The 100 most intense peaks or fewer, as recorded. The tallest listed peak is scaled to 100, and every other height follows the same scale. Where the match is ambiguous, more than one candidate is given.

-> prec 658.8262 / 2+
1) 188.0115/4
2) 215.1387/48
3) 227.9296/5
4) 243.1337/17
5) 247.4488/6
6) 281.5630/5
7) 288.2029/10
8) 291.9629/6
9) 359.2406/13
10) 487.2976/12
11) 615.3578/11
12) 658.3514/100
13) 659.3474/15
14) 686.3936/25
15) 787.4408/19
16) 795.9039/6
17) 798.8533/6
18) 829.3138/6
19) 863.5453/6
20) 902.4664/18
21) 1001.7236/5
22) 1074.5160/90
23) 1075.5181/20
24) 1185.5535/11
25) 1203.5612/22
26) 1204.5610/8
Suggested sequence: IEGDDTAQQALR (99%)
Modifications: none
Chemical formula: C53H89N17O22
Explained intensity: 66%
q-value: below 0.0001
Protein match: Glycosyl hydrolase, family 65 (CT0838, Q8KE52)
Protein's organism: Chlorobaculum tepidum
Observed mass: 1315.638 Da
Interpreted peaks:
m/z 288.2029: y2
m/z 359.2406: y3
m/z 487.2976: y4
m/z 615.3578: y5
m/z 686.3936: y6
m/z 787.4408: y7
m/z 902.4664: y8
m/z 1074.5160: y10
m/z 1203.5612: y11
m/z 243.1337: b2
m/z 1185.5535: y11-H2O
m/z 215.1387: a2
m/z 1075.5181: y10 M+1
m/z 1204.5610: y11 M+1

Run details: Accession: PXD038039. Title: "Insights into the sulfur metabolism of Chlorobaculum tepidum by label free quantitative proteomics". The sample was sourced from Chlorobaculum tepidum TLS. Conditions of this sample: material: whole cell lysate; time: 40 hours post incubation. The digest was prepared with trypsin. Peptide fragmentation: HCD.